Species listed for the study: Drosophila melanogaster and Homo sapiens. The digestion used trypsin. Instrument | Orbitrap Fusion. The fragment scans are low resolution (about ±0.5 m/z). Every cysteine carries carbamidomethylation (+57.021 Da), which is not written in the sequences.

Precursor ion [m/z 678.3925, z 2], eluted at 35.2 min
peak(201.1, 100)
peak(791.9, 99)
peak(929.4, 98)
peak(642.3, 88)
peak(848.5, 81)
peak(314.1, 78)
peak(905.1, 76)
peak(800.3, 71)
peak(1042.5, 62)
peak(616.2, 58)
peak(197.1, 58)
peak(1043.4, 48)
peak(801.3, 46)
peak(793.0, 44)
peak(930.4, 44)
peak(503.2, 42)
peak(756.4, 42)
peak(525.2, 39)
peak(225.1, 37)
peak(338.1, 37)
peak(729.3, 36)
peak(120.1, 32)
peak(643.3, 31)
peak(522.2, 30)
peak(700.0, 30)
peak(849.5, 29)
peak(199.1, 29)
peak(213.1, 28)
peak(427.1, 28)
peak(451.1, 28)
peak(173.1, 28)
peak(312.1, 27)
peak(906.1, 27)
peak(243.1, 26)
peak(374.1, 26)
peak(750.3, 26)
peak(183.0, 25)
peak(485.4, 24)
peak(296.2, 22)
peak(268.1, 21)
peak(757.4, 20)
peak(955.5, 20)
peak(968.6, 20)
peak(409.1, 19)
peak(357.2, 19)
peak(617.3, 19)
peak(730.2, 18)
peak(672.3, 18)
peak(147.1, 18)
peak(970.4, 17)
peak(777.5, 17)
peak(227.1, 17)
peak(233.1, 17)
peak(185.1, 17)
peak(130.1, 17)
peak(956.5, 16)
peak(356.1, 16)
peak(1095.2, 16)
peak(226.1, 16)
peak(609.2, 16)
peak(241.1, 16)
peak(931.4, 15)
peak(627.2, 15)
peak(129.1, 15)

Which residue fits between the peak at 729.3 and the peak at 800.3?
The separation is 71.0, consistent with alanine (A) at residue mass 71.0.

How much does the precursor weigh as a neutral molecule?
It comes to 1354.770 Da, via (m/z − 1.00728) × 2.

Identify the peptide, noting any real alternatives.
EAILEALLEQVK
Probability correct: 99%
Other possibilities: none close

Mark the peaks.
m/z 129.1: y1-H2O
m/z 147.1: y1
m/z 173.1: a2
m/z 183.0: b2-H2O
m/z 201.1: b2
m/z 314.1: b3
m/z 356.1: y3-H2O
m/z 374.1: y3
m/z 409.1: b4-H2O
m/z 427.1: b4
m/z 503.2: y4
m/z 609.2: b6-H2O
m/z 616.2: y5
m/z 617.3: y5 isotope
m/z 627.2: b6
m/z 729.3: y6
m/z 730.2: y6 isotope
m/z 800.3: y7
m/z 801.3: y7 isotope
m/z 929.4: y8
m/z 930.4: y8 isotope
m/z 1042.5: y9
m/z 1043.4: y9 isotope

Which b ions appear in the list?
b2, b3, b4 and b6.

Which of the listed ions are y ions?
y1, y3, y4, y5, y6, y7, y8 and y9.